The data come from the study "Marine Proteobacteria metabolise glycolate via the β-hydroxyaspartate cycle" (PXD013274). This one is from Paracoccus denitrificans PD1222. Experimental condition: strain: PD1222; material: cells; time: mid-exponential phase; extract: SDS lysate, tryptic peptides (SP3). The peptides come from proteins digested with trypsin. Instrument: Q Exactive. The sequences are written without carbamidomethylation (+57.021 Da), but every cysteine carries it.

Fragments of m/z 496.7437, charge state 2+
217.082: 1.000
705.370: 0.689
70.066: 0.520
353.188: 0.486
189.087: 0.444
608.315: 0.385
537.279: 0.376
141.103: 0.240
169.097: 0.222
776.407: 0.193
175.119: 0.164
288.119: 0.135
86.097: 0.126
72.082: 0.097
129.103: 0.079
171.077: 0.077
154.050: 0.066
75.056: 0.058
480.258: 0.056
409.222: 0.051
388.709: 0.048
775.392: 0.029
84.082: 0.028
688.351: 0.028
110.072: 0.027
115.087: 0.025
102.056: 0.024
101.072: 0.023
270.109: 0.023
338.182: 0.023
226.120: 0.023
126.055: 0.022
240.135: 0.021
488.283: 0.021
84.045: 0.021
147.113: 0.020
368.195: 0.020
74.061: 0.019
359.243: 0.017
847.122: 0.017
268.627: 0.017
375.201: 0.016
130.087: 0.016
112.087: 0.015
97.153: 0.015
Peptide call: SEAPAGAAYR
Confidence: 0.99
Elemental formula: C42H65N13O15
Mass error: +0.5 ppm
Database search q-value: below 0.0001
Protein match: YncI copper-binding domain-containing protein (Pden_4444, A1BAG4)
Organism: Paracoccus denitrificans
Observed mass: 991.473 Da
Stretches of unproven order: S1-E2
Fragment matches: 175.119 (y1) | 338.182 (y2) | 409.222 (y3) | 480.258 (y4) | 537.279 (y5) | 608.315 (y6) | 705.370 (y7) | 353.188 (y7^2) | 776.407 (y8) | 388.709 (y8^2) | 217.082 (b2) | 288.119 (b3) | 270.109 (b3-H2O) | 189.087 (a2) | 141.103 (int(AP-CO)) | 169.097 (int(AP)) | 226.120 (int(PAG)) | 240.135 (int(APA)) | 368.195 (int(PAGAA)) | 70.066 (immonium P) | 84.045 (immonium E-H2O) | 102.056 (immonium E) | 112.087 (immonium R-NH3)